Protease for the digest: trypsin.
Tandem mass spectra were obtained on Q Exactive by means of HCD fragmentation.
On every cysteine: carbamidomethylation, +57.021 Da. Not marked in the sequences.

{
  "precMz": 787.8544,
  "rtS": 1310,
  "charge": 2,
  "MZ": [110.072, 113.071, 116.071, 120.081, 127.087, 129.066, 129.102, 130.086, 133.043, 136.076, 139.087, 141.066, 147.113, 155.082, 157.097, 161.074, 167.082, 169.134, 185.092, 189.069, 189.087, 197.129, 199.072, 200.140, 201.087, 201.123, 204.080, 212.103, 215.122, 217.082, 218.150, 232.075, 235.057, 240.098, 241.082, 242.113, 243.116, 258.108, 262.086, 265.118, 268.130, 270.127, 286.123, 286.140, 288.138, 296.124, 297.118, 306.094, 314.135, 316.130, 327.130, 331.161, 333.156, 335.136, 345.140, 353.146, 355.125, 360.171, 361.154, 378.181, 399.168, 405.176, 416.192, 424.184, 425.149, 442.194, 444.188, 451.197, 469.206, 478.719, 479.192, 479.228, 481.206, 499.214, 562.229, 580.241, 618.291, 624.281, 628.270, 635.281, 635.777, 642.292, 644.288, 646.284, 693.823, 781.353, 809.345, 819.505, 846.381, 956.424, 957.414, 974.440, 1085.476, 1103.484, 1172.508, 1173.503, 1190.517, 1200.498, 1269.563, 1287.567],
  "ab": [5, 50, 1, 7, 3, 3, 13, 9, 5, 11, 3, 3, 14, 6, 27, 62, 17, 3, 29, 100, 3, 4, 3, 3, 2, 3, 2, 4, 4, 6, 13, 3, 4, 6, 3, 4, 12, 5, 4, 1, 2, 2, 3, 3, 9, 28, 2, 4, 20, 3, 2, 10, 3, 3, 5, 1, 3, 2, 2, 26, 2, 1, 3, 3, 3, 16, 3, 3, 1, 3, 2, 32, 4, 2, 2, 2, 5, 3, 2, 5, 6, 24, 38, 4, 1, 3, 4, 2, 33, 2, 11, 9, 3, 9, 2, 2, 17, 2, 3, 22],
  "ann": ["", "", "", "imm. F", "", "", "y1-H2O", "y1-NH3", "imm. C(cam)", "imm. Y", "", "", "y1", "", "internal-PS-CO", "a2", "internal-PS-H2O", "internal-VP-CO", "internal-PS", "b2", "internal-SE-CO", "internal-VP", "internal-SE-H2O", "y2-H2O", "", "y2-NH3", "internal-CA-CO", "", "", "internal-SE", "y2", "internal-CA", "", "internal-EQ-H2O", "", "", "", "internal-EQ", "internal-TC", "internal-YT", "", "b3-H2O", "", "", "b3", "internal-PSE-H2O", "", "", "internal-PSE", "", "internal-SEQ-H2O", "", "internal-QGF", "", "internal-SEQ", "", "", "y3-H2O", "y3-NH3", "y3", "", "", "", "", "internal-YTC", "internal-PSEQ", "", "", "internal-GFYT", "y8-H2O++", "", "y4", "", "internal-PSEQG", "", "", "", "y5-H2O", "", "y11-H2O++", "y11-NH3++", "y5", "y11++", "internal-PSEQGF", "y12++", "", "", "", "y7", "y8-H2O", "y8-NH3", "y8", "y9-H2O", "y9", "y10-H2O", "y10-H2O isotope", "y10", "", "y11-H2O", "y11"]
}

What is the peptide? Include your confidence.
GMVPSEQGFYTCAK (0.99)